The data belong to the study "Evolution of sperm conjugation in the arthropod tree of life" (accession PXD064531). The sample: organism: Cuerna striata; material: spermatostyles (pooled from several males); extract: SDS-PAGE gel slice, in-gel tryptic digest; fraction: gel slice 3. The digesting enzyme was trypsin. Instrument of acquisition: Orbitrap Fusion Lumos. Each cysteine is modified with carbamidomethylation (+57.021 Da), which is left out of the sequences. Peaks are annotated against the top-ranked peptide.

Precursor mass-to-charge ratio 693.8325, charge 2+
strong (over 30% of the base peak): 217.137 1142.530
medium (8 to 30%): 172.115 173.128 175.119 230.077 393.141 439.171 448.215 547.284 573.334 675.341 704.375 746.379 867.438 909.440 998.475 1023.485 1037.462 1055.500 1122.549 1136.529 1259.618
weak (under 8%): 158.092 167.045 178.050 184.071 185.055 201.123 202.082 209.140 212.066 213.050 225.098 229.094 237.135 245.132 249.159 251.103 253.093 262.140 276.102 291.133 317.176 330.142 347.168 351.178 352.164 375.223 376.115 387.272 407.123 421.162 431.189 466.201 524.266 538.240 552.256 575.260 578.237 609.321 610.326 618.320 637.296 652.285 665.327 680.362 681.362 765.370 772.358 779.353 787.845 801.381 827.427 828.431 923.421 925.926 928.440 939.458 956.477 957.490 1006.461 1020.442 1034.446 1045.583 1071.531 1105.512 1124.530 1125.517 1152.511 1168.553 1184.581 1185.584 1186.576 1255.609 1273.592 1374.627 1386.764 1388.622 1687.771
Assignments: y1 at 175.119, y3 at 387.272, y5 at 573.334, y6 at 704.375, y7 at 867.438, y8 at 998.475, y9 at 1055.500, y10 at 1142.530, y11 at 1255.609, b2 at 245.132, y1-NH3 at 158.092, y10-H2O at 1124.530, a2 at 217.137, internal SGM at 276.102
Candidates, best first:
  MISGMYMGEIVR: confident, 99%
PTMs: none; Molecular formula: C59H99N15O17S3; Monoisotopic mass: 1385.6505 Da; Error: -0.1 ppm; Share of listed intensity explained: 39%; Backbone bonds with an ion: 9 of 11; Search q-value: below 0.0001; Neutral mass: 1385.650 Da; Stretches of unproven order: G8-E9, I10-V11
Further peaks fit a co-eluting peptide: SLNNQFASFIDK [z=2] - b2 at 201.123, y2 at 262.140, y3 at 375.223, y5 at 609.321, y6 at 680.362, y7 at 827.427, b10 at 1122.549